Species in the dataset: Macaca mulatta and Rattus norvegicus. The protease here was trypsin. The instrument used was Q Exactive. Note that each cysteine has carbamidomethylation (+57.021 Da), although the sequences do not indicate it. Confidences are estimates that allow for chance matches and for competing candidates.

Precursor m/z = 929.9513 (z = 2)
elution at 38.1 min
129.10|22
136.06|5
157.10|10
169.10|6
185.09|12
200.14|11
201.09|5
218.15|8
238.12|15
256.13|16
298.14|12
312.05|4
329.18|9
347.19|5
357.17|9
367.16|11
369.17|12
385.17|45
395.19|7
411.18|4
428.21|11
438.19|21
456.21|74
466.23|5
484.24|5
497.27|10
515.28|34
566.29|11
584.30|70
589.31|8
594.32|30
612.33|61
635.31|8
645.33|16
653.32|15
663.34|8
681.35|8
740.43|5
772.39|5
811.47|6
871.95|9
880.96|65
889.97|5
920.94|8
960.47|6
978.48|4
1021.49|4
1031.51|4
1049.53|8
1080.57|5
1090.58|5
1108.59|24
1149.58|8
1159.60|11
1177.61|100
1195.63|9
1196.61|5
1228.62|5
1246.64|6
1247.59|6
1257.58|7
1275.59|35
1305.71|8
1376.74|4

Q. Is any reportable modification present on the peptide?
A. Yes, record phosphorylation on S7.

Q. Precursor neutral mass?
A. Evaluating 2 × (m/z − 1.00728) gives 1857.888 Da.

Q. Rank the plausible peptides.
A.
* SPAEAKS[Phospho]PAEAKPPAEAK - 99%

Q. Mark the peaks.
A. 218.15: y(2) | 347.19: y(3) | 515.28: y(5) | 612.33: y(6) | 740.43: y(7) | 811.47: y(8) | 1108.59: y(11) | 1275.59: y(12) | 185.09: b(2) | 256.13: b(3) | 385.17: b(4) | 456.21: b(5) | 584.30: b(6) | 129.10: y(1)-H2O | 200.14: y(2)-H2O | 329.18: y(3)-H2O | 497.27: y(5)-H2O | 594.32: y(6)-H2O | 1090.58: y(11)-H2O | 1177.61: y(12)-H3PO4 | 1257.58: y(12)-H2O | 589.31: y(12)-H3PO4^2 | 1305.71: y(13)-H3PO4 | 1376.74: y(14)-H3PO4 | 238.12: b(3)-H2O | 367.16: b(4)-H2O | 438.19: b(5)-H2O | 566.29: b(6)-H2O | 653.32: b(7)-H3PO4 | 1021.49: b(11)-H3PO4 | 1149.58: b(12)-H3PO4 | 1246.64: b(13)-H3PO4 | 772.39: b(16)-H3PO4^2 | 157.10: a(2) | 357.17: a(4) | 428.21: a(5) | 880.96: precursor-H3PO4^2 | 920.94: precursor-H2O^2 | 169.10: internal PA | 201.09: internal AE | 298.14: internal PAE | 369.17: internal PAEA | 395.19: internal PPAE | 466.23: internal PPAEA

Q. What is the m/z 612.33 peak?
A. m/z 612.33 is identified as y(6), representing the last 6 residues (PPAEAK), charge 1+.

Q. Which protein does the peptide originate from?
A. Neurofilament heavy polypeptide (Nefh, P16884, Rattus norvegicus), residues 714 to 731.